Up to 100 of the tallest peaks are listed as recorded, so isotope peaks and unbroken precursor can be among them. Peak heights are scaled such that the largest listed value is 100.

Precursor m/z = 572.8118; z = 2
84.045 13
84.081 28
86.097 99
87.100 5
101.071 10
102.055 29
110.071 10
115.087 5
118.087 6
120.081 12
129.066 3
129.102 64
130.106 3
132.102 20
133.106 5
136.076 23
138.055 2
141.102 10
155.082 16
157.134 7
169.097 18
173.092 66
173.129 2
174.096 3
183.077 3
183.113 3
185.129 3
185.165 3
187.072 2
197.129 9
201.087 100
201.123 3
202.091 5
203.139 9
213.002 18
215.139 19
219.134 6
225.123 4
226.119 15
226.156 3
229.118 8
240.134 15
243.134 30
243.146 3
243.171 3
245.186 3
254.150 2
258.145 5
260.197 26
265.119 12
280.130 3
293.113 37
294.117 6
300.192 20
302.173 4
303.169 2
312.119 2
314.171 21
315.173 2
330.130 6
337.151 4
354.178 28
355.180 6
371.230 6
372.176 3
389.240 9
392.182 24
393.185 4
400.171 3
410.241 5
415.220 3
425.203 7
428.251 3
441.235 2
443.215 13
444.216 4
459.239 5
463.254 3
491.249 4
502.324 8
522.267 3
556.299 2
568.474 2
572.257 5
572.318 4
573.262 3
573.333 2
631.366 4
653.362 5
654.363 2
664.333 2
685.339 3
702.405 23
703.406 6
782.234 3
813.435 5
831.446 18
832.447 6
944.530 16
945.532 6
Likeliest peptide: AELEAELEKL
Estimated confidence: very strong
Next best: none in contention
Modified residues: none; Precursor mass error: +5.9 ppm; Organism: Homo sapiens; Order taken from the database: A1-E2
Matched peaks: 84.045 -> immonium E-H2O | 84.081 -> immonium K-NH3 | 86.097 -> immonium L/I | 87.100 -> immonium L/I M+1 | 102.055 -> immonium E | 132.102 -> y1 | 133.106 -> y1 M+1 | 173.092 -> a2 | 174.096 -> a2 M+1 | 183.077 -> b2-H2O | 201.087 -> b2 | 202.091 -> b2 M+1 | 215.139 -> int EL-CO | 225.123 -> int EL-H2O | 240.134 -> int EK-H2O | 243.134 -> int EL | 243.171 -> y2-NH3 | 258.145 -> int EK | 260.197 -> y2 | 312.119 -> int EAE-H2O | 314.171 -> b3 | 315.173 -> b3 M+1 | 330.130 -> int EAE | 371.230 -> y3-H2O | 372.176 -> int ELE | 389.240 -> y3 | 415.220 -> a4 | 425.203 -> b4-H2O | 443.215 -> b4 | 444.216 -> b4 M+1 | 502.324 -> y4 | 631.366 -> y5 | 702.405 -> y6 | 703.406 -> y6 M+1 | 813.435 -> y7-H2O | 831.446 -> y7 | 832.447 -> y7 M+1 | 944.530 -> y8 | 945.532 -> y8 M+1

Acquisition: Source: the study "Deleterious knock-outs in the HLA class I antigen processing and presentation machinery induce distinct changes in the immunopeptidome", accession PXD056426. Source species: Homo sapiens. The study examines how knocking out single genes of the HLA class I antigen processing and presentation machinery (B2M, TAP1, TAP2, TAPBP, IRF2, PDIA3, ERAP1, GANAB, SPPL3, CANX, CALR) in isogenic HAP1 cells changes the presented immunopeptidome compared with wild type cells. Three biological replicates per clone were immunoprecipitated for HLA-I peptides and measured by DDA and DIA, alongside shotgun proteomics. Sample conditions: strain: HAP1; material: cultured cells; extract: HLA class I immunopeptides (W6/32 immunoprecipitation). The peptides went into the measurement without being digested by a protease. These are HCD spectra acquired on Q Exactive HF.